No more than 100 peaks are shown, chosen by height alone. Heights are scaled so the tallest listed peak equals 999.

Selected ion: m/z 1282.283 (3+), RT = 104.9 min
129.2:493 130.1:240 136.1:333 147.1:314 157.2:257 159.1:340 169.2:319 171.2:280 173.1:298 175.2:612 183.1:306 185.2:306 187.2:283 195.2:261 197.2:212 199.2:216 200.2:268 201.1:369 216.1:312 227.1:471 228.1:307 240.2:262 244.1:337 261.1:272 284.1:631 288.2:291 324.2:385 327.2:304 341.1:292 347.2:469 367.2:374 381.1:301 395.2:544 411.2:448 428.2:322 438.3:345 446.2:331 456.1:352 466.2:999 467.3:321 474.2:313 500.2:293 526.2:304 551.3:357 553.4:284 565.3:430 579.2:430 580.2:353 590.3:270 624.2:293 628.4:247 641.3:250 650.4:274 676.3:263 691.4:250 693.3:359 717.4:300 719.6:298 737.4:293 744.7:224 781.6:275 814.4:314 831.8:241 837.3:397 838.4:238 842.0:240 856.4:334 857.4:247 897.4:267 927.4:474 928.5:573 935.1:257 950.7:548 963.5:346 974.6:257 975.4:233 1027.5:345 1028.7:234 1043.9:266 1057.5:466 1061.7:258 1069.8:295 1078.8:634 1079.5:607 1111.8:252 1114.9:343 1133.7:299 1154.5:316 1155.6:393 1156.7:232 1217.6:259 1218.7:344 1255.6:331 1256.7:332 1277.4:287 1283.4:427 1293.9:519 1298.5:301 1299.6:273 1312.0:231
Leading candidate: TADGEPEGGWTPHEILPPEAALASYTGAVAYQAFAEK
Conf.: 0.90
Modified residues: none; Elemental formula: C174H254N42O57; Calculated mass: 3843.8268 Da; Matched intensity: 17%; Bond coverage: 12 of 36; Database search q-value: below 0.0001; Protein's organism: Mycolicibacterium smegmatis; Precursor neutral mass: 3843.827 Da; Order taken from the database: T1-A2, G4-E5, P6-G9, W10-Y25, G27-V29, A33-F34, A35-E36
Assignments: 129.2 (y1-H2O); 136.1 (imm(Y)); 147.1 (y1); 159.1 (imm(W)); 173.1 (b2); 288.2 (b3); 347.2 (y3); 474.2 (b5); 565.3 (y5); 628.4 (y12 2+); 676.3 (y6-NH3); 693.3 (y6); 814.4 (b9); 856.4 (y7); 927.4 (y8); 1154.5 (y11); 1255.6 (y12)

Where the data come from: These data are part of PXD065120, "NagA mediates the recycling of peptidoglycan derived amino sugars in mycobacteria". Material from Mycolicibacterium smegmatis was analysed. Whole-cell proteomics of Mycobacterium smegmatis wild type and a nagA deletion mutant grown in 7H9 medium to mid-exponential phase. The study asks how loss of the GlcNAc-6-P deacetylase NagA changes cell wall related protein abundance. Conditions of this sample: material: whole cells; medium: Middlebrook 7H9; time: mid-exponential phase (OD600 0.8); genotype: wild type. Protease used: trypsin. Instrument: Orbitrap Fusion. Fragment m/z values are accurate only to about 0.5.